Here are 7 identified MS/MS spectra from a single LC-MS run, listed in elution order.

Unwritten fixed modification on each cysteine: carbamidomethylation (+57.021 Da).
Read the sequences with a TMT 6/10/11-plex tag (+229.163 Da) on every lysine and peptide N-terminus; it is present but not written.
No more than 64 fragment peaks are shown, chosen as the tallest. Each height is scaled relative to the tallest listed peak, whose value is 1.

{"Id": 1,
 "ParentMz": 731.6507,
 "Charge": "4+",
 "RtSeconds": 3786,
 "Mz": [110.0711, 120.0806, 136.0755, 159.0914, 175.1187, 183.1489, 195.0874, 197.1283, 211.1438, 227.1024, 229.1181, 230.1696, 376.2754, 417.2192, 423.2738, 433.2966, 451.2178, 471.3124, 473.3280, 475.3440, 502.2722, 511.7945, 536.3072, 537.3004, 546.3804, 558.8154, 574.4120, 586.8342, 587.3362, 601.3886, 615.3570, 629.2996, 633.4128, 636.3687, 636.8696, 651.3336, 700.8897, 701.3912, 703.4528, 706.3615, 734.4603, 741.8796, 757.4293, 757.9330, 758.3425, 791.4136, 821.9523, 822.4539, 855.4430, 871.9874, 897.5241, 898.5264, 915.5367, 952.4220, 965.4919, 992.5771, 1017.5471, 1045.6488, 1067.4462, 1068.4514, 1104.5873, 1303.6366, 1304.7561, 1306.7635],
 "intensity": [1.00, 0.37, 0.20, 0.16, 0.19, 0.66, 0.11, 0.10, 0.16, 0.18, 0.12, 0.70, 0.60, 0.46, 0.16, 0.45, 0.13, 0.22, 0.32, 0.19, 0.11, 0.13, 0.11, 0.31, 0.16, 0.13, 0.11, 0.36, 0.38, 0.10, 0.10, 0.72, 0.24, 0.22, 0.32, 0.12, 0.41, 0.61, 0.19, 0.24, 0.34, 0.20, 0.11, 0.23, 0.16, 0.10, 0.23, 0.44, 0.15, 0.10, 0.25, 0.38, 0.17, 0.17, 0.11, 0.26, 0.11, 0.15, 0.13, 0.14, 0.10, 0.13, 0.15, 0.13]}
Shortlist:
1. DRWGNIPLDDAVQFNHLEVVK - 90%
Fragment matches: H immonium = 110.07 | F immonium = 120.08 | W immonium = 159.09 | cleaved tag = 230.17 | y1 = 376.28 | y2 = 475.34 | y3 = 574.41 | y4 = 703.45 | b10++ = 706.36 | b11++ = 741.88 | b12++ = 791.41 | b13++ = 855.44

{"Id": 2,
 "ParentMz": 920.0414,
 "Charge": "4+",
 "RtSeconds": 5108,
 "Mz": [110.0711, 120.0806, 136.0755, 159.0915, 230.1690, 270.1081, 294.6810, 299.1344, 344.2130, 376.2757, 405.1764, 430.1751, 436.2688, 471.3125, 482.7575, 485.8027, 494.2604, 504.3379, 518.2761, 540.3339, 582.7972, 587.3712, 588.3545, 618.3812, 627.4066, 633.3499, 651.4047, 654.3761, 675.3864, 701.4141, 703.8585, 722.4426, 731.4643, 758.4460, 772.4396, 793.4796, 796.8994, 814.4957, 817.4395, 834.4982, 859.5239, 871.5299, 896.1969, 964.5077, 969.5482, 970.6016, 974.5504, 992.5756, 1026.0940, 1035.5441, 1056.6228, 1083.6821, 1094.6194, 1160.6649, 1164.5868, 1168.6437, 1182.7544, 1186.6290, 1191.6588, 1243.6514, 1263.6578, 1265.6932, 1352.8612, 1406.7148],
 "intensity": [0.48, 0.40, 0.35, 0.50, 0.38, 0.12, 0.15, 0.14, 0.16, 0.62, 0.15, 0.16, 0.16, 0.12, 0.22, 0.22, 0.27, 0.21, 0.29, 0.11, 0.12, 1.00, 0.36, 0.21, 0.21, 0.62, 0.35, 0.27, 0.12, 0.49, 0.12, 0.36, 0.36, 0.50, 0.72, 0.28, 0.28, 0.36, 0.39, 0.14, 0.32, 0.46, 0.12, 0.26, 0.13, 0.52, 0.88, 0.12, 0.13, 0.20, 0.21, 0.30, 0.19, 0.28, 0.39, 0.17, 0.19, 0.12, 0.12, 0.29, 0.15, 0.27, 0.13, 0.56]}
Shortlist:
1. LLGNMIVIVLGHHLGKDFTPAAQAAFQK - 99%
Fragment matches: H immonium = 110.07 | F immonium = 120.08 | cleaved tag = 230.17 | y1 = 376.28 | y2 = 504.34 | b4 = 627.41 | y3 = 651.40 | y4 = 722.44 | b5 = 758.45 | y5 = 793.48 | b6 = 871.53 | y14++ = 969.55 | b7 = 970.60 | y7 = 992.58 | y15++ = 1026.09 | b8 = 1083.68 | y16++ = 1094.62 | y9 = 1160.66 | b9 = 1182.75 | y18++ = 1191.66 | b11 = 1352.86
Probably co-isolated: NPVNYFAEVEQMAFDPSNMPPGIEPSPDK (4+), giving b3 = 540.33 | y3 = 588.35 | b4 = 654.38 | y4 = 675.39 | y5 = 772.44 | b5 = 817.44 | b6 = 964.51 | b7 = 1035.54 | b8 = 1164.59 | y9 = 1168.64 | b9 = 1263.66 | y10 = 1265.69

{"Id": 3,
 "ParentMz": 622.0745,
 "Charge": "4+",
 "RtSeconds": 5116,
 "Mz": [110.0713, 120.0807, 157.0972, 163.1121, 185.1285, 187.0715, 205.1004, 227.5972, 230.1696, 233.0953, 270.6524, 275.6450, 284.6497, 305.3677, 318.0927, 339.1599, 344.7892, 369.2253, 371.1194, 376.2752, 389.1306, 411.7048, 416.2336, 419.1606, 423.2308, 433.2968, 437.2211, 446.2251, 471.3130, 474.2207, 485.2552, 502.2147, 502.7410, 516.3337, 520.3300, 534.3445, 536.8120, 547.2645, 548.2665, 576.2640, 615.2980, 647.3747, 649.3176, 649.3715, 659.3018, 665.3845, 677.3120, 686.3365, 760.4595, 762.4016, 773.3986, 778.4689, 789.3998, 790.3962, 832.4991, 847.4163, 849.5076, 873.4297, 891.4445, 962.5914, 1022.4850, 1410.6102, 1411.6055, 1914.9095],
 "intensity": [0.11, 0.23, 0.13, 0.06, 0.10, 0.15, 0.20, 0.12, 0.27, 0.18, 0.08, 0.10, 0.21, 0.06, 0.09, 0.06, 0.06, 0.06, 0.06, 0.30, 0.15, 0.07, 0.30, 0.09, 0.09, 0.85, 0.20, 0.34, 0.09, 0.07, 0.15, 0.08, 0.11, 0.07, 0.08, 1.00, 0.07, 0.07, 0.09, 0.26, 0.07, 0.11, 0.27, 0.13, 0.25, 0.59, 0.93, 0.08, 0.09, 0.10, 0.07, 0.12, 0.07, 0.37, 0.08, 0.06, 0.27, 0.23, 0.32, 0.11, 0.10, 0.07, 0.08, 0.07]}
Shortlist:
1. ADCTITMADSDLLALMTGK - 99%
Fragment matches: internal LA = 185.13 | internal AD = 187.07 | internal TM-CO = 205.10 | cleaved tag = 230.17 | internal TM = 233.10 | internal DSD = 318.09 | y1 = 376.28 | internal ADSD = 389.13 | b2 = 416.23 | internal TMAD = 419.16 | y2 = 433.30 | y3-H2O = 516.33 | y3 = 534.34 | a3 = 548.27 | b3 = 576.26 | y4-H2O = 647.37 | a4 = 649.32 | b4-H2O = 659.30 | y4 = 665.38 | b4 = 677.31 | y5-H2O = 760.46 | a5 = 762.40 | y5 = 778.47 | b5 = 790.40 | y6 = 849.51 | b6-H2O = 873.43 | b6 = 891.44 | y7 = 962.59 | b7 = 1022.49 | b11 = 1410.61 | b11 13C = 1411.61

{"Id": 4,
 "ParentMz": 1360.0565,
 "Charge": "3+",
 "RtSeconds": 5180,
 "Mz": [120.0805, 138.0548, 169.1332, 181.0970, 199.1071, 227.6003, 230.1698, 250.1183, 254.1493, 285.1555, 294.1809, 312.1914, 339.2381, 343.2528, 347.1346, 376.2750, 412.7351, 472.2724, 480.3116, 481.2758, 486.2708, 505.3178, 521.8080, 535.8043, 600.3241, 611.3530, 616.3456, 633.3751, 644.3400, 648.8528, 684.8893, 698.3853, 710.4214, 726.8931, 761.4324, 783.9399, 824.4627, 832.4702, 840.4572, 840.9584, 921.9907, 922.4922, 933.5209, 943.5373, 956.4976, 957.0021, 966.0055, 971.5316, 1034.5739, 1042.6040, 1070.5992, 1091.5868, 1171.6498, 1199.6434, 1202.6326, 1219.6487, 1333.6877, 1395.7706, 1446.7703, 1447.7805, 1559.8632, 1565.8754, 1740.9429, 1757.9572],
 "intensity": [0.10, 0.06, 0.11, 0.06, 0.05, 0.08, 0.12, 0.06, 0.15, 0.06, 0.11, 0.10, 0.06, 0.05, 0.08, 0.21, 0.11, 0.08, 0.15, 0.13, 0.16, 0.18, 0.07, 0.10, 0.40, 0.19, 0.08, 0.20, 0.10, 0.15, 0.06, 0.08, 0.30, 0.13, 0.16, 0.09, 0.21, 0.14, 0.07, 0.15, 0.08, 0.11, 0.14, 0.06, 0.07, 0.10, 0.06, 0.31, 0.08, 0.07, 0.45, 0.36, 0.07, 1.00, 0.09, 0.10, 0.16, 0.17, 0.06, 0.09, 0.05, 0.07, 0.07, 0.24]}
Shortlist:
1. LHMVNFVEPVGLNYSMFIPTLLNQGTTAQQEK - 99%
Fragment matches: F immonium = 120.08 | internal PT-H2O = 181.10 | internal PT = 199.11 | cleaved tag = 230.17 | internal PVG = 254.15 | internal GLN = 285.16 | internal IPT-H2O = 294.18 | internal IPT = 312.19 | b1 = 343.25 | y1 = 376.28 | b5++ = 412.74 | b2 = 480.31 | internal PVGLN = 481.28 | b6++ = 486.27 | y2 = 505.32 | b7++ = 535.80 | b8++ = 600.32 | b3 = 611.35 | y3-NH3 = 616.35 | y3 = 633.38 | internal PVGLNY = 644.34 | b9++ = 648.85 | b10++ = 698.39 | b4 = 710.42 | b11++ = 726.89 | y4 = 761.43 | b5 = 824.46 | y5 = 832.47 | b13++ = 840.46 | b14++ = 921.99 | b14++ 13C = 922.49 | y6 = 933.52 | a6 = 943.54 | b15-H2O++ = 956.50 | b15-NH3++ = 957.00 | b6 = 971.53 | y7 = 1034.57 | a7 = 1042.60 | b7 = 1070.60 | y8 = 1091.59 | a8 = 1171.65 | b8 = 1199.64 | y9 = 1219.65 | y10 = 1333.69 | b10 = 1395.77 | y11 = 1446.77 | y11 13C = 1447.78 | y12 = 1559.86 | b12 = 1565.88 | y14-NH3 = 1740.94 | y14 = 1757.96

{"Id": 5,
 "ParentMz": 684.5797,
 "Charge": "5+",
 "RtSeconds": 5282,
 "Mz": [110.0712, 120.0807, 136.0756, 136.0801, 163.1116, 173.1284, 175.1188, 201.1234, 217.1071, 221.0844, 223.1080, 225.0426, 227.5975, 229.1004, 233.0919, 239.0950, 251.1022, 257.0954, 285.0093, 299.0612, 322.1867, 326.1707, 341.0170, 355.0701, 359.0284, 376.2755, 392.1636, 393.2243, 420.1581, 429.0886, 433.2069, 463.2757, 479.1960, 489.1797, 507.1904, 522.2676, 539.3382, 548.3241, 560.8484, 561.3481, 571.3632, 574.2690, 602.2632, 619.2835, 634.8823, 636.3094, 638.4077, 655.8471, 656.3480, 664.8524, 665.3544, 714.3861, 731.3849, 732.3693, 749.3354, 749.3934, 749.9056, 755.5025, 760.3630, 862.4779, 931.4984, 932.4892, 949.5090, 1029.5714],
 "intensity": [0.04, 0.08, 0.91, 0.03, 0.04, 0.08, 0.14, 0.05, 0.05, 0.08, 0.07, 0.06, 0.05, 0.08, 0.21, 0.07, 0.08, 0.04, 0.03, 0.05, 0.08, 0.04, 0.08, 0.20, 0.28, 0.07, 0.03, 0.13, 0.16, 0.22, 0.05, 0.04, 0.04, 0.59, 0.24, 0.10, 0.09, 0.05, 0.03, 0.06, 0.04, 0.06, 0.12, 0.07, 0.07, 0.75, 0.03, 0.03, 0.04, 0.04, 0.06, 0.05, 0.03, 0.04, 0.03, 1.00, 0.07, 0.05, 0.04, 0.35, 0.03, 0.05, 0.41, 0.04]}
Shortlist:
1. GLFHGAIMQSGVALLPDLISDTSEVVYK - 90%
Fragment matches: H immonium = 110.07 | F immonium = 120.08 | Y immonium = 136.08 | y1 = 376.28 | b7++ = 463.28 | y2 = 539.34 | y3 = 638.41 | b11-H2O++ = 655.85 | b11-H2O++ 13C = 656.35 | b11++ = 664.85 | b11++ 13C = 665.35 | b12++ = 714.39 | b13++ = 749.91

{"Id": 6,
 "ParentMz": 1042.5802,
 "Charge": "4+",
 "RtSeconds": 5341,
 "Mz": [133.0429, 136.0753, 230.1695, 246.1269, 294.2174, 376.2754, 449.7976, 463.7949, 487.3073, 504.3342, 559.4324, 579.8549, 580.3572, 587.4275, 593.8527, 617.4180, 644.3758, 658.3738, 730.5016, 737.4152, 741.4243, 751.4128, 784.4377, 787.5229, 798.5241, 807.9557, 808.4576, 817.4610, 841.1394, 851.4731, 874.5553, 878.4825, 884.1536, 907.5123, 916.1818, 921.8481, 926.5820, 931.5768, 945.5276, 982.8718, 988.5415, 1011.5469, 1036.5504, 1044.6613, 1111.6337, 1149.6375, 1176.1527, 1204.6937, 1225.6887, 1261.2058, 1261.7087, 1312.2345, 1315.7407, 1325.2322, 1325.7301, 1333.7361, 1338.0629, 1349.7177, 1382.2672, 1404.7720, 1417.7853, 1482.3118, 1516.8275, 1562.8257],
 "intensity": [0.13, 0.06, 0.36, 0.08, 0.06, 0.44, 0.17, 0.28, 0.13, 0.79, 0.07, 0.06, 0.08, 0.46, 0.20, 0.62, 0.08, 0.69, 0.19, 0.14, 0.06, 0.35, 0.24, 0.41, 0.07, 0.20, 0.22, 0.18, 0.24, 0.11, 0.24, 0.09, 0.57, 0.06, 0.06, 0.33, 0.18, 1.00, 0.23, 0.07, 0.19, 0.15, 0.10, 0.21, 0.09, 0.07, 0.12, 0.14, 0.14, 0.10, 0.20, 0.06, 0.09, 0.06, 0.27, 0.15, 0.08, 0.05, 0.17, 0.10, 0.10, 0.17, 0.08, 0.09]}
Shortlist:
1. KPNQPYEWISYKEVAELAECIGSGLIQK - 99%
Fragment matches: C(cam) immonium = 133.04 | Y immonium = 136.08 | cleaved tag = 230.17 | b1++ = 294.22 | y1 = 376.28 | b4++ = 463.79 | y2-NH3 = 487.31 | y2 = 504.33 | a1 = 559.43 | b1 = 587.43 | b6++ = 593.85 | y3 = 617.42 | b7++ = 658.37 | y4 = 730.50 | b12+++ = 741.42 | b8++ = 751.41 | b13+++ = 784.44 | y5 = 787.52 | b3 = 798.52 | b9++ = 807.96 | b9++ 13C = 808.46 | b14+++ = 817.46 | b15+++ = 841.14 | b10++ = 851.47 | y6 = 874.56 | b16+++ = 884.15 | b17+++ = 921.85 | b4 = 926.58 | y7 = 931.58 | b18+++ = 945.53 | b19+++ = 988.54 | y8 = 1044.66 | b12++ = 1111.63 | b13++ = 1176.15 | y9 = 1204.69 | b14++ = 1225.69 | b15++ = 1261.21 | b15++ 13C = 1261.71 | b7 = 1315.74 | y20-NH3++ = 1325.23 | b16++ = 1325.73 | y10 = 1333.74 | b17++ = 1382.27 | y11 = 1404.77 | b18++ = 1417.79 | b19++ = 1482.31

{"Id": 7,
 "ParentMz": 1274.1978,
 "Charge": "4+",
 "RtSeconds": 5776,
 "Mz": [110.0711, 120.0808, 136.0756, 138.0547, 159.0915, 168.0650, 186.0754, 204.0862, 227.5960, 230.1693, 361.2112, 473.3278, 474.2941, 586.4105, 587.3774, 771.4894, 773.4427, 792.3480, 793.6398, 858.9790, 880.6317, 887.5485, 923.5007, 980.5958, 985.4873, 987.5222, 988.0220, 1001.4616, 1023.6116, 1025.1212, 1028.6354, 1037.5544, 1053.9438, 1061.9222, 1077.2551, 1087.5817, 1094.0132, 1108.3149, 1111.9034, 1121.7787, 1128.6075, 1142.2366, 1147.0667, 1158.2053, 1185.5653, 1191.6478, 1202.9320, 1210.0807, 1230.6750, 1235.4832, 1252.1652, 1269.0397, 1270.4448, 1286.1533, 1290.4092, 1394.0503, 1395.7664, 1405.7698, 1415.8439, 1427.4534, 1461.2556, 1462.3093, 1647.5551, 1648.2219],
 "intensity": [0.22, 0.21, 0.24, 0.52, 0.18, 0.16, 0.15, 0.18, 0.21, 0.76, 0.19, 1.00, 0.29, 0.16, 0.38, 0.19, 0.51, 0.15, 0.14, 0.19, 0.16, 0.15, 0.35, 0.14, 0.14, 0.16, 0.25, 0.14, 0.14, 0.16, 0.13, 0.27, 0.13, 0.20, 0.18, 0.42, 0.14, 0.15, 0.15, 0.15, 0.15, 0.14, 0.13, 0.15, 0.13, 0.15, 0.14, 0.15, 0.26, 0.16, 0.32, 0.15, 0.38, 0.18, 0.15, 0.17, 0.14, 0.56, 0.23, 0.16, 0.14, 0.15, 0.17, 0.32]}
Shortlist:
1. MLLADQGQSWKEEVVTIDTWMQGLLKPTCLYGQLPK - 90%
Fragment matches: Y immonium = 136.08 | W immonium = 159.09 | cleaved tag = 230.17 | b1 = 361.21 | y2 = 473.33 | b2 = 474.29 | y3 = 586.41 | b3 = 587.38 | y5 = 771.49 | b5 = 773.44 | b11++ = 858.98 | b12++ = 923.50 | b13++ = 988.02 | y14++ = 1023.61 | b14++ = 1037.55 | b16-H2O++ = 1128.61 | y10 = 1405.77

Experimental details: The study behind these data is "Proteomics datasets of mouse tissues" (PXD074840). The origin of the sample is Mus musculus. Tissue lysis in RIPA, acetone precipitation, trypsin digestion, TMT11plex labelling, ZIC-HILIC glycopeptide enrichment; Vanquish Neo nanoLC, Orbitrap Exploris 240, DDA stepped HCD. Recorded for this sample: strain: C57BL/6N; sex: male and female mixed in TMT set. The digest was prepared with trypsin. The spectra come from Orbitrap Exploris 240, and fragmentation was by HCD.